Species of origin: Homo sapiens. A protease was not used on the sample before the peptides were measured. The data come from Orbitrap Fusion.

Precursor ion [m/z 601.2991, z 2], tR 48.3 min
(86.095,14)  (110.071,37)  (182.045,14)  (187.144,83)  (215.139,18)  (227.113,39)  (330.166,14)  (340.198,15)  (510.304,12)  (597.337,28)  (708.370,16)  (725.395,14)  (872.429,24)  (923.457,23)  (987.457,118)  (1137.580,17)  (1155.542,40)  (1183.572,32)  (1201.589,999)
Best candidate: TLDM(ox)QSGIIHA
P(correct): 99%
Competing matches: none
Molecular formula: C50H84N14O18S
Calculated monoisotopic mass: 1200.5809 Da
Bond coverage: 7 of 10
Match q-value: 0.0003
Interpreted peaks: 227.11 [y2]; 340.20 [y3]; 510.30 [y5]; 597.34 [y6]; 725.40 [y7]; 872.43 [y8]; 987.46 [y9]; 215.14 [b2]; 330.17 [b3]; 708.37 [y7-NH3]; 923.46 [y9-CH4SO]; 187.14 [a2]; 1201.59 [precursor]; 86.10 [immonium L/I]; 110.07 [immonium H]